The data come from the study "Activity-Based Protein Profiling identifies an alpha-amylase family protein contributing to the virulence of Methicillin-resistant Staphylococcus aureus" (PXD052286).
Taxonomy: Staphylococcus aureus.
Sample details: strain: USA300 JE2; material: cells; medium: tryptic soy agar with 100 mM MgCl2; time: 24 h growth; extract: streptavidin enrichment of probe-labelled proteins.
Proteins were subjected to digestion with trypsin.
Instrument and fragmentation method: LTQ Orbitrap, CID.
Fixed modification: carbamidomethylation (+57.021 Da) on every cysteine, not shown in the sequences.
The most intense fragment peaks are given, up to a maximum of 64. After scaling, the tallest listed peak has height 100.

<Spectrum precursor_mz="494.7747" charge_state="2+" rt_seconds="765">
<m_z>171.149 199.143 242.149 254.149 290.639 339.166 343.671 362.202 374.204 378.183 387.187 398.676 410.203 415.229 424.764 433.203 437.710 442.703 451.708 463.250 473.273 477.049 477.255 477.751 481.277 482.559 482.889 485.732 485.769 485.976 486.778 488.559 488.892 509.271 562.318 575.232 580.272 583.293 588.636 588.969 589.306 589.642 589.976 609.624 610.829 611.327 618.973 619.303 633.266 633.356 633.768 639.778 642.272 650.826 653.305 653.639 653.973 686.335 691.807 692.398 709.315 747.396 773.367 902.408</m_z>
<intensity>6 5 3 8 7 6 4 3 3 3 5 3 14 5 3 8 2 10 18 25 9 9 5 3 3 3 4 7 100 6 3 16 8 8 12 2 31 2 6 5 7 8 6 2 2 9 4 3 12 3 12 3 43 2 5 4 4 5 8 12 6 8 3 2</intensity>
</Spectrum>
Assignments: 242.149 is b2 | 339.166 is b3-NH3 | 362.202 is y3 | 374.204 is y7^2 | 410.203 is b4-NH3 | 463.250 is y4 | 485.769 is prec-H2O^2 | 509.271 is b5-NH3 | 562.318 is y5 | 633.356 is y6 | 747.396 is y7
Putative peptide: QLNAVTNTK
Certainty: firm, 99%
PTMs: none | Calculated monoisotopic mass: 987.5349 Da | Error: -0.1 ppm | Matched intensity: 33% | Backbone bonds with an ion: 5 of 8 | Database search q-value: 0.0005 | Precursor neutral mass: 987.535 Da